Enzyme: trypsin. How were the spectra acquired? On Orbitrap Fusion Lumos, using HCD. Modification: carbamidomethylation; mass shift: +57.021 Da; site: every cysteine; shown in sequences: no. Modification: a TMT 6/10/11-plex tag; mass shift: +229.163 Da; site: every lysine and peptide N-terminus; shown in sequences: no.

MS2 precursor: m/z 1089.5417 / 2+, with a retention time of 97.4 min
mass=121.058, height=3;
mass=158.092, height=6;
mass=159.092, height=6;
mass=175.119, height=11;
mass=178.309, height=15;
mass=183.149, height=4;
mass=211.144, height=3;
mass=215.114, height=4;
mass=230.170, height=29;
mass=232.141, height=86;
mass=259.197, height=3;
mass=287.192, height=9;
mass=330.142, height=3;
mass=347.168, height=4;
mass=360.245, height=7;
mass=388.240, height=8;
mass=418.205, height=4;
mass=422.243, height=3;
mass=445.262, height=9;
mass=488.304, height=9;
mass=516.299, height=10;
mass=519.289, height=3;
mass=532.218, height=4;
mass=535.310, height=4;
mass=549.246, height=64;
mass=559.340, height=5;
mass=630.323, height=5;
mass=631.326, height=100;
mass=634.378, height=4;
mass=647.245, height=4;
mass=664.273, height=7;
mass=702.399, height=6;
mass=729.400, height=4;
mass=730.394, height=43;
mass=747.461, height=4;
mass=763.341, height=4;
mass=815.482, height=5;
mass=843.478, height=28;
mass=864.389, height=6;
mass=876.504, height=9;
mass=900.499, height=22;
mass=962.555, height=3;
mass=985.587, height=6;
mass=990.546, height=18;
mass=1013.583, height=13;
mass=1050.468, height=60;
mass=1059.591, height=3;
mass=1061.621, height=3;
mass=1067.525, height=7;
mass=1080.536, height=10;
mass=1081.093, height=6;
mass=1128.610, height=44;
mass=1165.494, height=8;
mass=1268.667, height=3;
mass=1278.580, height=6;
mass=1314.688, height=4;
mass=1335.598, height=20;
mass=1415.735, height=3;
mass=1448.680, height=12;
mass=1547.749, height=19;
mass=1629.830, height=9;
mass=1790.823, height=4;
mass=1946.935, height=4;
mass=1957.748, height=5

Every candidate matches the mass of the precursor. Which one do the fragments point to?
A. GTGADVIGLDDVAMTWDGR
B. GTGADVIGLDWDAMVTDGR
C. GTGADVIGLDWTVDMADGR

GTGADVIGLDWTVDMADGR, labeled C. Matching b and y ions: 21 for A, 23 for B and 29 for C.

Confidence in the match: 99%
Marked peaks: y1 = 175.119; y2 = 232.141; y3 = 347.168; y4 = 418.205; y5 = 549.246; y6 = 664.273; y7 = 763.341; y8 = 864.389; y9 = 1050.468; y10 = 1165.494; y11 = 1278.580; y12 = 1335.598; y13 = 1448.680; y14 = 1547.749; y17 = 1790.823; b1 = 287.192; b2 = 388.240; b3 = 445.262; b4 = 516.299; b5 = 631.326; b6 = 730.394; b7 = 843.478; b8 = 900.499; b9 = 1013.583; b10 = 1128.610; b11 = 1314.688; b12 = 1415.735; b14 = 1629.830; b17 = 1946.935; y1-NH3 = 158.092; y2-NH3 = 215.114; y3-NH3 = 330.142; y5-NH3 = 532.218; y6-NH3 = 647.245; a1 = 259.197; a2 = 360.245; a4 = 488.304; a6 = 702.399; a7 = 815.482; a9 = 985.587; precursor-H2O²⁺ = 1080.536; immonium W = 159.092; whole tag = 230.170